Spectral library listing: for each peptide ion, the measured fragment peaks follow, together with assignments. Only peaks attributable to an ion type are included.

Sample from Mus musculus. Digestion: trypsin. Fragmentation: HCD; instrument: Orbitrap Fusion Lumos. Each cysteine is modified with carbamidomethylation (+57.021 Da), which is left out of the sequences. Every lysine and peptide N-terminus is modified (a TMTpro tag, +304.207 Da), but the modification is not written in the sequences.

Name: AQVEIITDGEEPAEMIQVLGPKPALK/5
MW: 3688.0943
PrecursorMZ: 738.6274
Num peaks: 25
102.055 75 imm. E
169.097 114 internal-PA
298.140 218 internal-EPA
305.215 89 whole tag
376.251 96 b1
429.180 148 internal-PAEM
451.320 178 y1
504.310 310 b2
530.363 76 internal-PK
542.265 71 internal-PAEMI
564.405 106 y2
587.384 146 internal-GPK
603.379 281 b3
631.428 361 y6(2+)
659.939 587 y7(2+)
670.323 74 internal-PAEMIQ
700.469 73 internal-LGPK
716.482 302 y8(2+)
732.422 999 b4
732.495 442 y4
766.016 106 y9(2+)
830.045 85 y10(2+)
845.506 558 b5
886.586 52 y11(2+)
958.589 150 b6
Estimated confidence: 99%

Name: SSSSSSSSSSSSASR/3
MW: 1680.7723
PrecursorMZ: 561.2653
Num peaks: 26
147.077 204 internal-SS-CO
157.061 324 internal-SS-H2O
175.071 185 internal-SS
175.119 158 y1
333.188 128 y3
392.247 176 b1
420.221 296 y4
461.269 161 b2-H2O
479.279 339 b2
507.253 551 y5
548.301 367 b3-H2O
566.311 658 b3
594.285 866 y6
635.333 547 b4-H2O
653.344 637 b4
681.317 999 y7
722.365 485 b5-H2O
740.376 421 b5
750.339 139 y8-H2O
768.349 892 y8
809.398 283 b6-H2O
827.408 221 b6
837.372 113 y9-H2O
855.382 581 y9
896.428 129 b7-H2O
942.413 262 y10
Estimated confidence: 99%